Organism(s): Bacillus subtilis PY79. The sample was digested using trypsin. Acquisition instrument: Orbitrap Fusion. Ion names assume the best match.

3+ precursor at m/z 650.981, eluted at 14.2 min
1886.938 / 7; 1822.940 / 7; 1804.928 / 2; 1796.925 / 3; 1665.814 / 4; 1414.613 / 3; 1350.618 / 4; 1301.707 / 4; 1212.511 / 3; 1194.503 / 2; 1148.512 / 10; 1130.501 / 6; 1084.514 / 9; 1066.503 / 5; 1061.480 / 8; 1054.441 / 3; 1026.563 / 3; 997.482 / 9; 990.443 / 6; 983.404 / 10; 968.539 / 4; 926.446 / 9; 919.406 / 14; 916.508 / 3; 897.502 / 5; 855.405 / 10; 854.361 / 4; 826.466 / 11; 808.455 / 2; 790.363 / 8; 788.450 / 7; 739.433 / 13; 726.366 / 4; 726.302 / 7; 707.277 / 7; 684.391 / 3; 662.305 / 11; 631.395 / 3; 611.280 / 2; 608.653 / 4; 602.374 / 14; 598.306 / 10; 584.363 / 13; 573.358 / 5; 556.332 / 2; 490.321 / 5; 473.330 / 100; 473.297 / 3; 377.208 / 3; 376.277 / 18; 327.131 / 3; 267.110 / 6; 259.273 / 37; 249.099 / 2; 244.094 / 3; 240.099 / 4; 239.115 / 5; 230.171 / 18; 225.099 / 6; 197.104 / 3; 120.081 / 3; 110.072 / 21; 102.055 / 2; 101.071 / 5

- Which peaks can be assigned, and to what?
  376.277 is y1 | 473.330 is y2 | 602.374 is y3 | 739.433 is y4 | 826.466 is y5 | 897.502 is y6 | 968.539 is y7 | 377.208 is b1 | 611.280 is b3 | 726.302 is b4 | 854.361 is b5 | 983.404 is b6 | 1054.441 is b7 | 1212.511 is b9 | 584.363 is y3-H2O | 808.455 is y5-H2O | 662.305 is b4-CH4SO | 790.363 is b5-CH4SO | 919.406 is b6-CH4SO | 990.443 is b7-CH4SO | 1061.480 is b8-CH4SO | 1148.512 is b9-CH4SO | 1194.503 is b9-H2O | 1414.613 is b11-CH4SO | 197.104 is internal SH-CO | 225.099 is internal SH | 239.115 is internal HE-CO | 244.094 is internal DQ | 249.099 is internal HE-H2O | 267.110 is internal HE | 101.071 is Imm-Q | 102.055 is Imm-E | 110.072 is Imm-H | 230.171 is whole tag

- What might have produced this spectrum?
  (tmt)-M(ox)M(ox)SDQEAASHEPK(tmt)
How sure: 99%
Alternative assignments: none in contention